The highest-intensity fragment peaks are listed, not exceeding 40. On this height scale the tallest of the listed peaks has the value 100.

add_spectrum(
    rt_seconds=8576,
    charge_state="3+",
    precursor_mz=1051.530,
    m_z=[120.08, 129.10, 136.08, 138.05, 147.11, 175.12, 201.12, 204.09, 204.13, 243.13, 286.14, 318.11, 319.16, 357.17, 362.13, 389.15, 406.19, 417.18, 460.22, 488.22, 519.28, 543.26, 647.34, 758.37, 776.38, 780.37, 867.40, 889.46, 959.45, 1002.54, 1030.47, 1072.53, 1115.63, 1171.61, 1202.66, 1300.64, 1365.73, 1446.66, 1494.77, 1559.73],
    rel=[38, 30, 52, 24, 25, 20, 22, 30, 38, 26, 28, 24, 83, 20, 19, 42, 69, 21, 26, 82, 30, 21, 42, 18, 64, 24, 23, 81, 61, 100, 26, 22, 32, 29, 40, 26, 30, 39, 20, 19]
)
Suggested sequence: VGEMAPPNAYTVTDLVEYSIIIEQLSN[+0.9840]GK (confidence 0.99)
Mods: deamidation on N27
Formula: C140H222N32O48S
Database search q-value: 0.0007
Protein match: Dolichyl-diphosphooligosaccharide--protein glycosyltransferase 48 kDa subunit (Ddost, O54734)
Residues: 301-329
Species: Mus musculus
Observed mass: 3151.568 Da
Residues whose order the peaks leave open: V1-E3, P6-A9, T11-D14
Marked peaks: 129.10 a2+, 136.08 immonium Y, 147.11 y1+, 201.12 internal TV, 204.13 y2+, 243.13 internal IE, 286.14 b3+, 318.11 internal GEM, 319.16 y3+, 389.15 internal GEMA, 406.19 y4+, 417.18 b4+, 460.22 a5+, 488.22 b5+, 519.28 y5+, 543.26 internal PPNAY, 647.34 y6+, 758.37 y7-H2O+, 776.38 y7+, 867.40 b9+, 889.46 y8+, 1002.54 y9+, 1030.47 b10+, 1115.63 y10+, 1202.66 y11+, 1365.73 y12+, 1446.66 b14+, 1494.77 y13+, 1559.73 b15+

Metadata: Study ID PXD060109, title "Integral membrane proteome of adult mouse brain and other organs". This one is from Mus musculus. Enzyme: trypsin.